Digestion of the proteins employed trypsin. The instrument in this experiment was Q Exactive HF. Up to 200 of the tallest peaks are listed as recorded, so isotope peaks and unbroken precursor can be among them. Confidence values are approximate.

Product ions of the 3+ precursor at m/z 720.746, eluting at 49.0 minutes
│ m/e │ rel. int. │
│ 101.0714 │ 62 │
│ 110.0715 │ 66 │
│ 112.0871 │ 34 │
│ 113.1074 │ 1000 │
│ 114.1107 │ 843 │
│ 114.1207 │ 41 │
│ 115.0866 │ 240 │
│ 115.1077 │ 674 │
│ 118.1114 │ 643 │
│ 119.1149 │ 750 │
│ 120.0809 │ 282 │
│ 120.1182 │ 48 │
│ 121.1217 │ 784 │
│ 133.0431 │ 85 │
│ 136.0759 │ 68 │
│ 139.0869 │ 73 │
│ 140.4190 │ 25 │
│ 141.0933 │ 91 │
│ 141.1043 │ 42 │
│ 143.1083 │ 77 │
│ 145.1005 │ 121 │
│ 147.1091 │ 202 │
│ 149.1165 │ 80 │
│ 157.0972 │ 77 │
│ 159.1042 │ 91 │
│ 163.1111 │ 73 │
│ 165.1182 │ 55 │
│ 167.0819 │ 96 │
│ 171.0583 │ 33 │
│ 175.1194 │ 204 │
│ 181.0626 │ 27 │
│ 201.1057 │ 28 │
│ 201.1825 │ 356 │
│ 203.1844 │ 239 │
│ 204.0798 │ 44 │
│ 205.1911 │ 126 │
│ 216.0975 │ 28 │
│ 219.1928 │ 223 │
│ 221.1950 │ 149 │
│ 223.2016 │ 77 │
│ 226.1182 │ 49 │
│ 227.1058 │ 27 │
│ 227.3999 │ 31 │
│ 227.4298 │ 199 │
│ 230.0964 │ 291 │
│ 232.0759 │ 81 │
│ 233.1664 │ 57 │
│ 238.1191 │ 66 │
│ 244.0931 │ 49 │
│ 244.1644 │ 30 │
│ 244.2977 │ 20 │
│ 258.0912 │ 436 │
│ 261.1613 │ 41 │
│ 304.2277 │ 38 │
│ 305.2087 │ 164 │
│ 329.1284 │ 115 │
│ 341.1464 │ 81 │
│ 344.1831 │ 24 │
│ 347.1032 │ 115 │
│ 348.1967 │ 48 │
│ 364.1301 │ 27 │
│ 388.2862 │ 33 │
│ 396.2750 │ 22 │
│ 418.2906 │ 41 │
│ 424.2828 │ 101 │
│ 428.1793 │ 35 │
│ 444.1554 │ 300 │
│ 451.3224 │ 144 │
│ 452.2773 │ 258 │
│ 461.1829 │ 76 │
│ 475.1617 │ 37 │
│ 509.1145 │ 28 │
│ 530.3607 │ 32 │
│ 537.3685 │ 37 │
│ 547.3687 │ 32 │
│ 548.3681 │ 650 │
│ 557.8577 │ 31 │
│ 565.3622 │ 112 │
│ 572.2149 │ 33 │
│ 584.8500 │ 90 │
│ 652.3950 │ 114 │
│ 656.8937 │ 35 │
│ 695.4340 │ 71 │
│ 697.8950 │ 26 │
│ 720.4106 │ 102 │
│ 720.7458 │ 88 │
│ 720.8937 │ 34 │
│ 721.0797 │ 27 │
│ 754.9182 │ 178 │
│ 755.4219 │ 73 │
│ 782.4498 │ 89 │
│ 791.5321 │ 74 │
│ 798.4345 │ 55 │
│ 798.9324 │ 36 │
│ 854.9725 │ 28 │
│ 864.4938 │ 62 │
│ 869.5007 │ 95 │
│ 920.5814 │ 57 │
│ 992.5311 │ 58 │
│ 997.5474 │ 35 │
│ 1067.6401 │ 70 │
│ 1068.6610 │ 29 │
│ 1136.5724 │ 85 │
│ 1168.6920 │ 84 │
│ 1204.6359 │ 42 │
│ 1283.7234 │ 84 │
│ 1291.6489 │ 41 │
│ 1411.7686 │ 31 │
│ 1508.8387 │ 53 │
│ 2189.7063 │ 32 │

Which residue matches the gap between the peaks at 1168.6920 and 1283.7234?
The gap amounts to 115.0314; the matching residue is aspartate (D) at residue mass 115.0269.

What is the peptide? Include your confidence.
(itraq8)-FLSPQDTFEALK(itraq8)R
Probability: 0.99
Also possible: n/a

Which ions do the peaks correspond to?
y1+ = 175.1194; y4+ = 791.5321; y4++ = 396.2750; y5+ = 920.5814; y6+ = 1067.6401; y7+ = 1168.6920; y7++ = 584.8500; y8+ = 1283.7234; y9+ = 1411.7686; y10+ = 1508.8387; y10++ = 754.9182; y11++ = 798.4345; y12++ = 854.9725; b1+ = 452.2773; b2+ = 565.3622; b3+ = 652.3950; b6+ = 992.5311; a1+ = 424.2828; a2+ = 537.3685; prec+++ = 720.7458; PQD internal = 341.1464; immonium Q = 101.0714; immonium R-NH3 = 112.0871; intact tag = 305.2087; reporter ion = 113.1074; reporter ion = 114.1107; reporter ion = 114.1207; reporter ion = 115.1077; reporter ion = 118.1114; reporter ion = 119.1149; reporter ion = 120.1182; reporter ion = 121.1217; prec+++ isotope = 721.0797; y10++ isotope = 755.4219; y11++ isotope = 798.9324

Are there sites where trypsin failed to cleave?
The sequence shows 1: after K12.

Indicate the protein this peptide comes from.
RNA-binding protein 12 (A0A8C2SEG6), residues 350 to 362; it is shared, with other genes numbering 2.

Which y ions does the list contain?
y1, y4, y5, y6, y7, y8, y9, y10, y11 and y12.

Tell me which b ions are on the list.
b1, b2, b3 and b6.